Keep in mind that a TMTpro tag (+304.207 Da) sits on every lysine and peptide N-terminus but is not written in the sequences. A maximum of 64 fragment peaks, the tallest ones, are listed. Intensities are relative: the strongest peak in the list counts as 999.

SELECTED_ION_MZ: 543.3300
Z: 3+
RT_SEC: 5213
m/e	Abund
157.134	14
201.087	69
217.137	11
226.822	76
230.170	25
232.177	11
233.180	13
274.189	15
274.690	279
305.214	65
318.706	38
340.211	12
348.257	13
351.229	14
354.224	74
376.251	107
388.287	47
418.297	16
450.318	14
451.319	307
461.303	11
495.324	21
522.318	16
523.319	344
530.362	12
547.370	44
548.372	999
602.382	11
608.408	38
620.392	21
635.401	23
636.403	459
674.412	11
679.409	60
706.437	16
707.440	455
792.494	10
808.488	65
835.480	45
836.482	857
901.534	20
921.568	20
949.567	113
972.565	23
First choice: AFIAELMPK (confidence 99%)
Modifications: only the fixed ones
Elemental formula: C64[13C]14H128N12[15N]4O18S
Theoretical neutral mass: 1626.9664 Da
Mass error: +1.1 ppm
Share of listed intensity explained: 88%
Cleavages seen: 8 of 8
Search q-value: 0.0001
Measured neutral mass: 1626.968 Da
Peak annotations:
- internal-AE, 201.087
- y2++, 274.690
- cleaved tag, 305.214
- y3++, 340.211
- a1+, 348.257
- b1+, 376.251
- y1+, 451.319
- a2+, 495.324
- b2+, 523.319
- y2-H2O+, 530.362
- y2+, 548.372
- a3+, 608.408
- b3+, 636.403
- y3+, 679.409
- b4+, 707.440
- y4+, 792.494
- a5+, 808.488
- b5+, 836.482
- a6+, 921.568
- b6+, 949.567

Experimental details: Proteolytic enzyme: trypsin. Run on Orbitrap Fusion Lumos.